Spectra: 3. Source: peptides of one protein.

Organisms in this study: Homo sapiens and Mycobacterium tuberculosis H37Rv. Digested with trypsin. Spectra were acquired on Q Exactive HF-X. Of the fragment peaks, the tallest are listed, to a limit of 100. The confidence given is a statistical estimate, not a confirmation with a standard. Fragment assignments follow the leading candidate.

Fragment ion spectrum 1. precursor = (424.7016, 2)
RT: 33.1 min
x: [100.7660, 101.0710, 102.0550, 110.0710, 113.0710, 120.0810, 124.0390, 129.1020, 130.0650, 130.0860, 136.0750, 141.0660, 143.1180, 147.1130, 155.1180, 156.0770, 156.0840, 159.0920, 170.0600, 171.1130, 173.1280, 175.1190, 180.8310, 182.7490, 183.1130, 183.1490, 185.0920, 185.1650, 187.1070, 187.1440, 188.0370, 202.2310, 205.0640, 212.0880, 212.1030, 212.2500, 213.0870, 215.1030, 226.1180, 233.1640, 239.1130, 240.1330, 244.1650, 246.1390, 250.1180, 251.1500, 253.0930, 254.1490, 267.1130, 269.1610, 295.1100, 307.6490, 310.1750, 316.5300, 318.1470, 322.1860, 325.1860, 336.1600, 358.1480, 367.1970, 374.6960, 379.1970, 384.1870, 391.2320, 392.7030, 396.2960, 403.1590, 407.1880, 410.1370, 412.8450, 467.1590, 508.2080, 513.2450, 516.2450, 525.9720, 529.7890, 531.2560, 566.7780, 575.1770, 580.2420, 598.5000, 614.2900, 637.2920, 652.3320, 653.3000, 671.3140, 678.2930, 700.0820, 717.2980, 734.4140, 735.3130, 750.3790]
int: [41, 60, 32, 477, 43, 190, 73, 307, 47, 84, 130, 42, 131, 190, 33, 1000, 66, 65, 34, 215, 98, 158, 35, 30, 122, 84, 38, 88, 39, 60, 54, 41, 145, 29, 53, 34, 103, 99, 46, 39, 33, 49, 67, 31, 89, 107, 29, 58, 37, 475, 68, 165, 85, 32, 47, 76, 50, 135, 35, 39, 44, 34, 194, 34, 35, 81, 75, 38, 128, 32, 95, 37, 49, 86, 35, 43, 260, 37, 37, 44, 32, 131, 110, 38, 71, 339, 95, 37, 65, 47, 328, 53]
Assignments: 156.0770 (y1); 269.1610 (y2); 384.1870 (y3); 531.2560 (y4); 678.2930 (y5); 735.3130 (y6); 171.1130 (b2); 318.1470 (b3); 580.2420 (b5); 251.1500 (y2-H2O); 513.2450 (y4-H2O); 614.2900 (y5-CH4SO); 671.3140 (y6-CH4SO); 717.2980 (y6-H2O); 254.1490 (b3-CH4SO); 516.2450 (b5-CH4SO); 143.1180 (a2); 392.7030 (precursor-CH4SO^2); 410.1370 (int M[+15.9949]FD); 467.1590 (int GM[+15.9949]FD); 110.0710 (immonium H); 120.0810 (immonium F)
Call: LGM[+15.9949]FDLH
Confidence: 0.99
Not ruled out: n/a

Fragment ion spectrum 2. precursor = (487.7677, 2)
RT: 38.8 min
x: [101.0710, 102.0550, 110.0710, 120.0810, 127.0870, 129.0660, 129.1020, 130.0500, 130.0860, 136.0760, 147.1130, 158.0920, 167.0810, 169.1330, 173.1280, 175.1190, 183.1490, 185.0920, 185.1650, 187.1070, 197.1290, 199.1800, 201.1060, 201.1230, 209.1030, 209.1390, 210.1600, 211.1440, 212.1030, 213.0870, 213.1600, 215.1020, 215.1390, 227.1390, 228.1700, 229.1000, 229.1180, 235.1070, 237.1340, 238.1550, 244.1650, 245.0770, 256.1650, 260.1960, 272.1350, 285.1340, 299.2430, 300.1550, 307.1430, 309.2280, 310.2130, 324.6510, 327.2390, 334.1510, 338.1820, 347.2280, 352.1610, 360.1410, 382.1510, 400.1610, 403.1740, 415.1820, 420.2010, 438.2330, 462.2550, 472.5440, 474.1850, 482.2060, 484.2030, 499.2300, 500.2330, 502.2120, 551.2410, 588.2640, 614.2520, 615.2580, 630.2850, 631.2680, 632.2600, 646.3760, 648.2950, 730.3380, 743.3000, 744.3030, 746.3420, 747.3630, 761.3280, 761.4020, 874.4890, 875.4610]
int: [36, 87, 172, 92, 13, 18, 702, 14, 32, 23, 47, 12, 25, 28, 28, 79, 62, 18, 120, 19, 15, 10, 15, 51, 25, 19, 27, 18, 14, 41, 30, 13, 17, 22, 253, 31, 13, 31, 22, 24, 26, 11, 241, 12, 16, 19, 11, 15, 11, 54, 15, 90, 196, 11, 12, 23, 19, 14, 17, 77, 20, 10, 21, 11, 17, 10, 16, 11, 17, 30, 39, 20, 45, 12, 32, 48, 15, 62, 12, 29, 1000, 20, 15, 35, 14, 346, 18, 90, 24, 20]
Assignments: 175.1190 (y1); 420.2010 (y3); 551.2410 (y4); 648.2950 (y5); 324.6510 (y5^2); 747.3630 (y6); 875.4610 (y7); 438.2330 (y7^2); 228.1700 (b2); 327.2390 (b3); 158.0920 (y1-NH3); 272.1350 (y2-NH3); 403.1740 (y3-NH3); 631.2680 (y5-NH3); 730.3380 (y6-NH3); 210.1600 (b2-H2O); 211.1440 (b2-NH3); 309.2280 (b3-H2O); 310.2130 (b3-NH3); 299.2430 (a3); 169.1330 (int VP-CO); 197.1290 (int VP); 201.1060 (int PM-CO); 229.1000 (int PM); 360.1410 (int PMM); 474.1850 (int PMMN)
Call: VKVPMMNR
Confidence: 0.99
Not ruled out: n/a

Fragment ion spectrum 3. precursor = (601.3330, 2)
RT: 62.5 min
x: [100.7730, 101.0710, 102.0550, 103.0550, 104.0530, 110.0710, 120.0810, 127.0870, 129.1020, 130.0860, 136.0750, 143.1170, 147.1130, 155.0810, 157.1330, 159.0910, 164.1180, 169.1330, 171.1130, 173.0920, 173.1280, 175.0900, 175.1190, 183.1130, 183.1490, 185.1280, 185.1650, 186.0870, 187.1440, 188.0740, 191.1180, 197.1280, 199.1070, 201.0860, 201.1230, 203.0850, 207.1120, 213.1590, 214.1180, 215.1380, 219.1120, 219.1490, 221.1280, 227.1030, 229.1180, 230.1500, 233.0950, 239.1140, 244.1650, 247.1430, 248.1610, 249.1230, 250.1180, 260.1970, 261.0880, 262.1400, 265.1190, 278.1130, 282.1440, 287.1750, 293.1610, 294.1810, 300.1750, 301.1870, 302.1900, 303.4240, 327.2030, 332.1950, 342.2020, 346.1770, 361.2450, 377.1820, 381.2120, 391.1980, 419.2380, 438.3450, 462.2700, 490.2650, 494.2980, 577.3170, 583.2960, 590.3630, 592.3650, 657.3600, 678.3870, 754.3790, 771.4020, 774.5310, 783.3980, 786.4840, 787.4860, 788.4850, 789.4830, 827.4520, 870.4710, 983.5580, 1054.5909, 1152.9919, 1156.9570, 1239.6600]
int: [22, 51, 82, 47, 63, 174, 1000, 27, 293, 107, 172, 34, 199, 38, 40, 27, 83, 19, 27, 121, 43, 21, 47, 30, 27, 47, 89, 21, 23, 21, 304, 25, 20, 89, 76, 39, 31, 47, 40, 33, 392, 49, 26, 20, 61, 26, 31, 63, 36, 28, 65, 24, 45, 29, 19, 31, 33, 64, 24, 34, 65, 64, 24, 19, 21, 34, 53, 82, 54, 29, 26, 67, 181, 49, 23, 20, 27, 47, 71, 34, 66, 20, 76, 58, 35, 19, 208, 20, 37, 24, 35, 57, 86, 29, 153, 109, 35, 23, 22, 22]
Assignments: 147.1130 (y1); 294.1810 (y2); 381.2120 (y3); 494.2980 (y4); 657.3600 (y5); 771.4020 (y6); 870.4710 (y7); 983.5580 (y8); 1054.5909 (y9); 219.1120 (b2); 332.1950 (b3); 129.1020 (y1-H2O); 130.0860 (y1-NH3); 754.3790 (y6-NH3); 191.1180 (a2); 157.1330 (int AL-CO); 173.1280 (int IS-CO); 183.1130 (int IS-H2O); 185.1280 (int AL); 185.1650 (int LV-CO); 201.1230 (int IS); 213.1590 (int LV); 214.1180 (int VN); 250.1180 (int NY-CO); 278.1130 (int NY); 327.2030 (int LVN); 377.1820 (int VNY); 391.1980 (int NYI); 490.2650 (int LVNY); 120.0810 (immonium F); 136.0750 (immonium Y)
Call: FALVNYISFK
Confidence: 0.99
Not ruled out: n/a

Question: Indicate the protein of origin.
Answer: Alpha-1-antiproteinase (SERPINA1, P34955, Bos taurus).

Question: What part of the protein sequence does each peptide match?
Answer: FALVNYISFK (204-213), VKVPMMNR (238-245), LGMFDLH (246-252).

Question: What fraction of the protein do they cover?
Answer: 25 of the 416 residues, or 6%.